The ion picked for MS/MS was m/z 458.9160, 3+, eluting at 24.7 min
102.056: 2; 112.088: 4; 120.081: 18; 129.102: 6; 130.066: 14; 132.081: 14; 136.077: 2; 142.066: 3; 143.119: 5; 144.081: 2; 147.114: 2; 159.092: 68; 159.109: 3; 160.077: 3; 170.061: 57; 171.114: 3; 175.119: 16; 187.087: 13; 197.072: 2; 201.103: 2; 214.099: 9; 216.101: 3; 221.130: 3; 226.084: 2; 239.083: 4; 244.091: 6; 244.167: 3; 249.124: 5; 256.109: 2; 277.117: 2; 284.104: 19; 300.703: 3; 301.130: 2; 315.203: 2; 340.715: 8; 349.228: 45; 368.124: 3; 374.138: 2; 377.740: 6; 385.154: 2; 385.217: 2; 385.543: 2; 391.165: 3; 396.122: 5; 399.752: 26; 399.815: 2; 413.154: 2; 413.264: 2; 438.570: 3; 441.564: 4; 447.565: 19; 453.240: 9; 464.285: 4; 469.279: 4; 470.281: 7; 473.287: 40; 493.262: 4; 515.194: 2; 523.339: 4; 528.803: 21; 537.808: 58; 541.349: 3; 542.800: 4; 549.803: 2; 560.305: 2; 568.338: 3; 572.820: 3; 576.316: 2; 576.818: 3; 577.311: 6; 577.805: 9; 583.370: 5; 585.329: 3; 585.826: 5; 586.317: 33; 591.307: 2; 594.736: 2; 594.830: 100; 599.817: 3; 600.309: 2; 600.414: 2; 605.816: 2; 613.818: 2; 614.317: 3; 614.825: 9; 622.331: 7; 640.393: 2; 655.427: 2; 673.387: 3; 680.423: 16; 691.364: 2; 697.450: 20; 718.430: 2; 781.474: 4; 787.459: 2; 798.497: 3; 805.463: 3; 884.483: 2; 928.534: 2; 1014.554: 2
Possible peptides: {"WNEFTPGLVRR": "99%"}
Formula: C63H95N19O16
Theoretical neutral mass: 1373.7204 Da
Mass error: +4.2 ppm
Share of listed intensity explained: 65%
Cleavages seen: 7 of 10
From protein: Indolepyruvate oxidoreductase subunit IorA (SAMN02745219_02830, A0A1M6KAT7)
Precursor neutral mass: 1373.726 Da
Cleavage: one end was not made by the enzyme
Residues the ladder does not order: G7-R10
Ions assigned: immonium E 102.056; immonium R-NH3 112.088; immonium F 120.081; int. GL-CO 143.119; immonium W 159.092; int. GL 171.114; y1 175.119; int. NE-CO 216.101; int. FT-CO 221.130; int. NE-H2O 226.084; int. NE 244.091; int. FT 249.124; int. EF 277.117; b2-NH3 284.104; y5^2 300.703; b2 301.130; y6-NH3^2 340.715; y6^2 349.228; int. NEF 391.165; y7^2 399.752; y3-NH3 413.264; precursor-NH3^3 453.240; y8-H2O^2 464.285; y8^2 473.287; int. PGLVR 523.339; y9-H2O^2 528.803; y9^2 537.808; y5-NH3 583.370; y10-H2O^2 585.826; y10-NH3^2 586.317; y10^2 594.830; y6-NH3 680.423; y6 697.450; y7-NH3 781.474; y7 798.497; y8-NH3 928.534

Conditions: Organism: Desulfofundulus sp. TPOSR. Digested with trypsin. Fragmentation by HCD; spectra measured on Orbitrap Exploris 480.